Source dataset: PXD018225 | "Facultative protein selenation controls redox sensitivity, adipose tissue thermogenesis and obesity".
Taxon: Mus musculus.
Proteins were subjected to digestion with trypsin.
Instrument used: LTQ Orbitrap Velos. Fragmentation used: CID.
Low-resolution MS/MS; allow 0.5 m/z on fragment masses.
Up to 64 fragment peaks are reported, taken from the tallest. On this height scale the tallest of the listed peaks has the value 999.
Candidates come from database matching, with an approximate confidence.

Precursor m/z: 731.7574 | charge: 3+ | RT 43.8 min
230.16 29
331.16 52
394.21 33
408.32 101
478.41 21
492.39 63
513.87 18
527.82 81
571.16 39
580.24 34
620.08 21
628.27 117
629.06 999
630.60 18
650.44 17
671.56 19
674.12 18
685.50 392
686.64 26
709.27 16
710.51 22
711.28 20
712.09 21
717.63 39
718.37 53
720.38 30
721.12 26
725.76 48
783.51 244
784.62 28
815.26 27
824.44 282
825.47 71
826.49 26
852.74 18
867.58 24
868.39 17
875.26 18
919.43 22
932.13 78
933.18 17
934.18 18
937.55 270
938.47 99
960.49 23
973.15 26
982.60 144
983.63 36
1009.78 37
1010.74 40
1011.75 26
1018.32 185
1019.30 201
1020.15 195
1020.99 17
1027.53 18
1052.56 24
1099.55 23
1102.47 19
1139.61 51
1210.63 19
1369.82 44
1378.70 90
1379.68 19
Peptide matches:
1. (+229.16)-PMK(+229.16)PAASDLPVPAEGVR - 99%
Molecular formula: C92[13C]8H167N23[15N]2O27S
Precursor error: +5.0 ppm
Cleavages seen: 10 of 16
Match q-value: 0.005
Source protein: Caldesmon 1 (Cald1, E9QA15)
Residues: 669-685
Organism: Mus musculus
Neutral mass: 2192.250 Da
Residues whose order the peaks leave open: P1-K3, P4-A5, P10-V11, P12-A13, V16-R17
Fragment matches:
| m/z | ion |
|---|---|
| 629.06 | b8++ |
| 685.50 | b9++ |
| 824.44 | y8 |
| 937.55 | y9 |
| 783.51 | b11++ |
| 628.27 | y6 |
| 408.32 | b3++ |
| 938.47 | y9 iso1 |
| 1378.70 | y14 |
| 527.82 | b6++ |
| 932.13 | b14++ |
| 825.47 | y8 iso1 |
| 492.39 | b5++ |
| 331.16 | y3 |
| 1139.61 | y11 |
| 1369.82 | b9 |
| 983.63 | b5 |
| 867.58 | b13++ |
| 1052.56 | y10 |
| 960.49 | b15++ |
| 1379.68 | y14 iso1 |
| 1210.63 | y12 |